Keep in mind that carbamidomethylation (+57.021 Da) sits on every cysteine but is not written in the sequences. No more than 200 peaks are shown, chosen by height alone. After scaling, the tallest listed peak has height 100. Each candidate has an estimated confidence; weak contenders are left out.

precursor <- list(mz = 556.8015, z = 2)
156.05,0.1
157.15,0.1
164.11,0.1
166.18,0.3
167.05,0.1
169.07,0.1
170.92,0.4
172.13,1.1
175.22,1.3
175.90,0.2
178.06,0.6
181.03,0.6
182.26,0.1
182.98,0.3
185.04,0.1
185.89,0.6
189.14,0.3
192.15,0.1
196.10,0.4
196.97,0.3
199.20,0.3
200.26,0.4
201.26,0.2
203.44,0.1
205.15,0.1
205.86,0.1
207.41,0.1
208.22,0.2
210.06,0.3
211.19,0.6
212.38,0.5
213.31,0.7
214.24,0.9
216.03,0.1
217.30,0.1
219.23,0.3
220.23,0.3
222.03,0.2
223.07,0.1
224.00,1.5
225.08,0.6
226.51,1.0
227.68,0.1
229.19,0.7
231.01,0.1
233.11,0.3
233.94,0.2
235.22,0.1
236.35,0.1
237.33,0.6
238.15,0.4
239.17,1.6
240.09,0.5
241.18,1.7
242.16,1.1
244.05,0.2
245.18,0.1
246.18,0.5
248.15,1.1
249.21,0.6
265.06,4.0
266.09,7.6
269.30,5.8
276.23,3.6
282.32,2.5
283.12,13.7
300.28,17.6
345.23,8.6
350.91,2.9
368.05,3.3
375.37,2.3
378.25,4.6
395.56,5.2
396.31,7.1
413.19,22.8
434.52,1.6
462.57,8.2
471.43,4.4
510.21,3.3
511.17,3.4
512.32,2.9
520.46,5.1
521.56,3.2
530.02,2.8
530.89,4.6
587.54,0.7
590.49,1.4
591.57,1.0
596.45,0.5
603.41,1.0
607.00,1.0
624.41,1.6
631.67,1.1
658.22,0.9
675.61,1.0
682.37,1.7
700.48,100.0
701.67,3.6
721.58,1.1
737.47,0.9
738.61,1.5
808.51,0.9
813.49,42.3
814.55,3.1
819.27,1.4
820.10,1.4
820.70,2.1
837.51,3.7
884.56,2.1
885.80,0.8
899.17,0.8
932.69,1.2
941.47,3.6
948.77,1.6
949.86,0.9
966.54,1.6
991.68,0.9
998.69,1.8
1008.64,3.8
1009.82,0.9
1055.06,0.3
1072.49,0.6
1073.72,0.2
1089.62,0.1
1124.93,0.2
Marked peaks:
y2 276.23
b3-H2O 282.32
b3-NH3 283.12
b3 300.28
y6++ 350.91
y3 375.37
b4-NH3 396.31
b4 413.19
y8-H2O++ 462.57
b5 510.21
y6 700.48
y6 isotope 701.67
y7 813.49
y7 isotope 814.55
b8 837.51
y8 941.47
Rank 1: NGQLPDLVEK
Chance of being right: 99%
PTMs: none
Elemental formula: C48H81N13O17
Calculated mass: 1111.5873 Da
Share of listed intensity explained: 65%
Protein match: Replicative helicase loading/DNA remodeling protein DnaB (dnaB, P07908)
Location: 280-289
Taxon: Bacillus subtilis
Stretches of unproven order: N1-G2, D6-L7, E9-K10

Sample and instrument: Organism(s): Bacillus subtilis subsp. subtilis str. 168. Recorded for this sample: strain: 168; material: cells; medium: LB; extract: anti-FLAG affinity pull-down, in-gel tryptic digest. The peptides result from digestion with trypsin. MS used: Q Exactive Plus. Expect fragment mass errors of up to 0.5 m/z.